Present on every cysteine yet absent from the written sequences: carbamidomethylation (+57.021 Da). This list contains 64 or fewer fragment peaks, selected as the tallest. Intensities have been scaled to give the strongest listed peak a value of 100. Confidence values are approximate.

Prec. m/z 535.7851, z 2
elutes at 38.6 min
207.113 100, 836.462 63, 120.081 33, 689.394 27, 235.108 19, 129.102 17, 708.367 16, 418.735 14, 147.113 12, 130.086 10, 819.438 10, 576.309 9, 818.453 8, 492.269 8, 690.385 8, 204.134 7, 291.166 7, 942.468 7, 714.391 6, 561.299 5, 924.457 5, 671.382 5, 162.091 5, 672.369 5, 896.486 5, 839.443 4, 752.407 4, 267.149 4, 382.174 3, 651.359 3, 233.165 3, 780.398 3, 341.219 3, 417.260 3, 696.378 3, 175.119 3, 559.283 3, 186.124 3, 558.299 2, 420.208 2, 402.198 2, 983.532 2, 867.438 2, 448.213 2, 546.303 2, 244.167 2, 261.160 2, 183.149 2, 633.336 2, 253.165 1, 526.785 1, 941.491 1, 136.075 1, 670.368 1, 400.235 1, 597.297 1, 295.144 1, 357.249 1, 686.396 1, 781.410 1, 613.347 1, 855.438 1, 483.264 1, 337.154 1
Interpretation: SFFLRESGK
Probability: 0.99
Mods: none; Formula: C49H75N13O14; Precursor mass error: +0.0 ppm; Intensity explained: 83%; Bond coverage: 8 of 8; Neutral mass: 1069.556 Da; Stretches of unproven order: none
Fragment annotation: [(120.08, "imm(F)"), (129.10, "y(1)-H2O"), (130.09, "y(1)-NH3"), (147.11, "y(1)"), (186.12, "y(2)-H2O"), (204.13, "y(2)"), (207.11, "a(2)"), (233.17, "internal FL-CO"), (235.11, "b(2)"), (261.16, "internal FL"), (267.15, "internal FF-CO"), (291.17, "y(3)"), (295.14, "internal FF"), (382.17, "b(3)"), (402.20, "y(4)-H2O"), (417.26, "internal FLR"), (418.74, "y(7)^2"), (420.21, "y(4)"), (483.26, "y(8)-H2O^2"), (492.27, "y(8)^2"), (526.79, "precursor-H2O^2"), (546.30, "internal FLRE"), (558.30, "y(5)-H2O"), (559.28, "y(5)-NH3"), (576.31, "y(5)"), (651.36, "b(5)"), (671.38, "y(6)-H2O"), (672.37, "y(6)-NH3"), (689.39, "y(6)"), (752.41, "a(6)"), (780.40, "b(6)"), (818.45, "y(7)-H2O"), (819.44, "y(7)-NH3"), (836.46, "y(7)"), (839.44, "a(7)"), (867.44, "b(7)"), (924.46, "b(8)"), (983.53, "y(8)")]

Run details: Conditions of this sample: run type: standard. Note that fragmentation was by HCD. Material: synthetic peptides.